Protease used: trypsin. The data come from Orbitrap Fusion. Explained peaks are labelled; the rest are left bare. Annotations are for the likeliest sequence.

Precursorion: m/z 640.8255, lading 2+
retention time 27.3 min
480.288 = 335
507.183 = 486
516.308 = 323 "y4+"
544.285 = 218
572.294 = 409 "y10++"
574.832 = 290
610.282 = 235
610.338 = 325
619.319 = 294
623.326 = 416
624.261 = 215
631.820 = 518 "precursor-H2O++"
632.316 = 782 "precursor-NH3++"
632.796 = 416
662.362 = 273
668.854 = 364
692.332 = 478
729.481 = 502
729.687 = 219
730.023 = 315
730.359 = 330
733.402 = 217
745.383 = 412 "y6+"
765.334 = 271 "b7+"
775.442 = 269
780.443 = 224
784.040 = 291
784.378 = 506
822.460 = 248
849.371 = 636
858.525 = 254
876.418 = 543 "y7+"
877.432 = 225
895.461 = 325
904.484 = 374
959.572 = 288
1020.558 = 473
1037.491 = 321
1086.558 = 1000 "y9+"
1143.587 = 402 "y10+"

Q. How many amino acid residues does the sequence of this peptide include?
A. Number of residues: 11.

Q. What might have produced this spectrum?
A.
- HGPIMNDLLDR (99%)

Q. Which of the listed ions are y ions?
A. y4, y6, y7, y9 and y10.

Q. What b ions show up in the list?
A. b7.

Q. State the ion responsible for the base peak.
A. The signal at m/z 1086.558 corresponds to y9+, namely the last 9 residues (PIMNDLLDR), charge 1+.

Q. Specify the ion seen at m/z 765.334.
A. At m/z 765.334: b7+, corresponding to the first 7 residues (HGPIMND), charge 1+.